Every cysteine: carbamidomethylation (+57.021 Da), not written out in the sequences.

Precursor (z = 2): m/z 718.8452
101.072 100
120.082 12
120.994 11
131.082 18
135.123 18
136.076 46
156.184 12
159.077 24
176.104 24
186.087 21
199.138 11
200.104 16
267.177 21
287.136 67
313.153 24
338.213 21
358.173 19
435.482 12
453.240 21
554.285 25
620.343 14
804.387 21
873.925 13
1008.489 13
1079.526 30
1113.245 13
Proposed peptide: TGQAAGFSYTDANK[Label:13C(6)]
Est. probability: 0.99
Elemental formula: C55[13C]6H91N17O23
Explained intensity: 79%
Cleavages seen: 9 of 13
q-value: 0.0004
Protein match: Cytochrome c, somatic (Cycs, P62897)
Observed mass: 1435.676 Da
Order not fixed by the main ion series: T1-G2, G6-F7, S8-Y9, N13-K14
Peaks accounted for:
immonium Q 101.072
b3 287.136
immonium Y 136.076
y10 1079.526
y5 554.285
b2 159.077
internal GQ 186.087
y4 453.240
y7 804.387
y2 267.177
y3 338.213
b4 358.173
y1-H2O 135.123
a2 131.082
internal QA 200.104
y9 1008.489
immonium F 120.082

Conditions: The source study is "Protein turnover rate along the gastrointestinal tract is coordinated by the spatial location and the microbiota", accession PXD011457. Derived from Mus musculus. The digesting enzyme was trypsin. Dissociation method: HCD.